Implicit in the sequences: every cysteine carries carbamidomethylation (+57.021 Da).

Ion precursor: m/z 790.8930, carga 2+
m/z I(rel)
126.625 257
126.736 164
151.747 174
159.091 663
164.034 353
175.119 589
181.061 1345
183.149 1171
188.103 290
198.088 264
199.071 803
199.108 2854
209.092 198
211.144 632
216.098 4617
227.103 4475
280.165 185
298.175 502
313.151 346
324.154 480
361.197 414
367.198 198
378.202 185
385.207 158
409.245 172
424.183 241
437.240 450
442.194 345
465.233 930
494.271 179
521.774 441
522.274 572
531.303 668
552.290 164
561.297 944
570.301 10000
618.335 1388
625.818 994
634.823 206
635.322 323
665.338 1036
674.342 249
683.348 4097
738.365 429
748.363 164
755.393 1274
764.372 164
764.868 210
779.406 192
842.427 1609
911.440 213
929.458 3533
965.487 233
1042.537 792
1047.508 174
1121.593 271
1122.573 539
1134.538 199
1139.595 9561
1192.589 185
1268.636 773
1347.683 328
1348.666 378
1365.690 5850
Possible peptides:
#1 SQPEPLSSHSGLWR	near certain
Mods: none; Chemical formula: C69H105N21O22; Error: -1.8 ppm; Backbone bonds with an ion: 11 of 13; Protein's organism: Homo sapiens; Measured neutral mass: 1579.771 Da
Fragment annotation: 159.091 = W immonium | 175.119 = y1 | 183.149 = internal-PL-28 | 188.103 = a2 | 198.088 = b2-18 | 199.071 = b2-17 | 199.108 = internal-PE-28 | 209.092 = internal-PE-18 | 211.144 = internal-PL | 216.098 = b2 | 227.103 = internal-PE | 280.165 = internal-PLS-18 | 298.175 = internal-PLS | 313.151 = b3 | 324.154 = internal-PEP | 361.197 = y2 | 385.207 = internal-PLSS | 424.183 = b4-18 | 437.240 = internal-PEPL | 442.194 = b4 | 465.233 = y8^2 | 521.774 = y9^2 | 522.274 = y9^2 13C | 531.303 = y4 | 561.297 = y10-18^2 | 570.301 = y10^2 | 618.335 = y5 | 625.818 = y11-18^2 | 634.823 = y11^2 | 674.342 = y12-18^2 | 683.348 = y12^2 | 738.365 = y6-17 | 755.393 = y6 | 842.427 = y7 | 911.440 = y8-18 | 929.458 = y8 | 1042.537 = y9 | 1121.593 = y10-18 | 1122.573 = y10-17 | 1139.595 = y10 | 1268.636 = y11 | 1347.683 = y12-18 | 1348.666 = y12-17 | 1365.690 = y12

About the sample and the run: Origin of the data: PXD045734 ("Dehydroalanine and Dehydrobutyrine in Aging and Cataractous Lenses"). Material from Homo sapiens was analysed. The enzyme used for digestion was trypsin. Acquisition: HCD on Q Exactive.